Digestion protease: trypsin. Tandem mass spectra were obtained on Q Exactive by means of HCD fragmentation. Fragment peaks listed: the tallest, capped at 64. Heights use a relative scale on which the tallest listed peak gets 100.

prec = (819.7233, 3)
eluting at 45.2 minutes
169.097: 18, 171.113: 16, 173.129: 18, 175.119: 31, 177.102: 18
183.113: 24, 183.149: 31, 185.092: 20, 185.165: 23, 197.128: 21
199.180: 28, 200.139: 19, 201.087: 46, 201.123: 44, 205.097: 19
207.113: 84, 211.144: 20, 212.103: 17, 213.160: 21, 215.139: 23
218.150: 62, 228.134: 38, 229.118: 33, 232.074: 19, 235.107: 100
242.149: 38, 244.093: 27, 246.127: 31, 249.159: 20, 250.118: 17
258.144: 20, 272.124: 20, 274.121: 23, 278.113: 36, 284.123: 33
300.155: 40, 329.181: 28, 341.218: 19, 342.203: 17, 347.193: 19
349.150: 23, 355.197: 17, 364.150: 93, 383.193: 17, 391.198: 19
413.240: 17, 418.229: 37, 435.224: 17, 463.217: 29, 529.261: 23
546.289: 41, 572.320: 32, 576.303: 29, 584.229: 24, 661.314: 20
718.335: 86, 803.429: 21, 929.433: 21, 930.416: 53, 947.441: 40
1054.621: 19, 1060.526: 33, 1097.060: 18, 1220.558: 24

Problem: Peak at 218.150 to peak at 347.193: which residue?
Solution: It works out to 129.043, which fits glutamate (E) (residue mass 129.043).

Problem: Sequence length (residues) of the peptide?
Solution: 22 residues long.

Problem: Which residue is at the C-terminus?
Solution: Lysine, K.

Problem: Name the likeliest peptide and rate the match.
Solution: YAEVLLNYAEAC[Carbamidomethyl]LQTGDQAEAK
Posterior probability: 99%

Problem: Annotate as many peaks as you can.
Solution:
int(VL-CO)	185.165
y2-H2O	200.139
int(AE)	201.087
y2-NH3	201.123
a2	207.113
int(VL)	213.160
y2	218.150
int(LN)	228.134
int(EV)	229.118
int(AC[Carbamidomethyl])	232.074
b2	235.107
int(LQ)	242.149
int(DQ)	244.093
int(C[Carbamidomethyl]L-CO)	246.127
int(NY-CO)	250.118
int(AEA)	272.124
int(C[Carbamidomethyl]L)	274.121
int(NY)	278.113
int(AEV)	300.155
y3-H2O	329.181
int(LLN)	341.218
int(EVL)	342.203
y3	347.193
int(NYA)	349.150
b3	364.150
int(LNY)	391.198
int(AEVL)	413.240
y4	418.229
a4	435.224
b4	463.217
y5-NH3	529.261
y5	546.289
b5	576.303
y6	661.314
y7	718.335
b7	803.429
y9-H2O	929.433
y9-NH3	930.416
y9	947.441
y10	1060.526
y11	1220.558

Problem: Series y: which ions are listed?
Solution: y2, y3, y4, y5, y6, y7, y9, y10 and y11.

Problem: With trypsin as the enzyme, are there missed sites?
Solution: It has none.